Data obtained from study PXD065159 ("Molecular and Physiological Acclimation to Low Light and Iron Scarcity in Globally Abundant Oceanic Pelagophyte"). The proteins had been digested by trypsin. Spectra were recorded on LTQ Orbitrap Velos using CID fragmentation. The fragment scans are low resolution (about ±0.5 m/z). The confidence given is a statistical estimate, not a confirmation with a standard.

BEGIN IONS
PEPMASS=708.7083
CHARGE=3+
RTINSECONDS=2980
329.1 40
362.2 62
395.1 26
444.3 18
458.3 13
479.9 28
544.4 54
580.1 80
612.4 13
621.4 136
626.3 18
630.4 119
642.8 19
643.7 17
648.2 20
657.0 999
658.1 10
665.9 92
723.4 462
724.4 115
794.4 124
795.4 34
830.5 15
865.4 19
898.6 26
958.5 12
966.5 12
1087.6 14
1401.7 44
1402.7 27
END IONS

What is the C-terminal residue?
That is arginine (R).

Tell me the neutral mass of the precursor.
Computed: 2123.103 Da. Method: (m/z − 1.00728) × 3.

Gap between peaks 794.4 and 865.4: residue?
The residue matching the gap of 71.0 is alanine (A), residue mass 71.0.

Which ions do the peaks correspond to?
y6 626.3, y7 723.4, y7^2+ 362.2, y8 794.4, y9 865.4, y10 966.5, y14^2+ 648.2, b6 830.5, b8 958.5, b8^2+ 479.9, b9 1087.6, b9^2+ 544.4, b10^2+ 580.1, b12^2+ 665.9, b13 1401.7, b11-H2O^2+ 621.4, b12-H2O^2+ 657.0, b4 or b11^2+ 630.4, y7 13C 724.4, y8 13C 795.4, b13 13C 1402.7

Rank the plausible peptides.
[+229.1629]-VTTVAEGAEATAAPPAEPGR (confidence 99%)

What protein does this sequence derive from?
Adenylate kinase active site lid domain-containing protein (PECAL_4P23440, A0A8J2X4Y9), residues 15 to 34.

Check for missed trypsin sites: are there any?
Zero missed sites.

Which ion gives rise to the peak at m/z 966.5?
The peak at m/z 966.5 is y10: the last 10 residues (TAAPPAEPGR), charge 1+.